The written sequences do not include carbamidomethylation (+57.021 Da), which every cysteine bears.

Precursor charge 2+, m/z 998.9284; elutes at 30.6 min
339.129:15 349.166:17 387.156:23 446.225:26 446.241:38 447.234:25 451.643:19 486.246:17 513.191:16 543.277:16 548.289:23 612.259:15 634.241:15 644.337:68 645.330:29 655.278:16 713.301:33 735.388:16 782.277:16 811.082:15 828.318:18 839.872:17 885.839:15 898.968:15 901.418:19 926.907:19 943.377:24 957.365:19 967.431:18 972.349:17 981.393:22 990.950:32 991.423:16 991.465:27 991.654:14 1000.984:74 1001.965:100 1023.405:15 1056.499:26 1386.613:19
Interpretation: VGYYETDNYTM[Oxidation]PTPAMK, 0.90
Mods: oxidation on M11 | Molecular formula: C88H129N19O30S2 | Calculated monoisotopic mass: 1995.8594 Da | Intensity explained: 16% | Neutral mass: 1995.842 Da | Residues whose order the peaks leave open: V1-E5, D7-M11, P12-T13, P14-K17
Interpreted peaks: y4 at 446.241, y6 at 644.337, b5 at 612.259, b6 at 713.301

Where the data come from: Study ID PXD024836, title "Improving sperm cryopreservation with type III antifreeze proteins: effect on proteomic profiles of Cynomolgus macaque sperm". The sample: organism: Macaca fascicularis; material: sperm. Protease for the digest: trypsin. These spectra were measured on timsTOF Pro.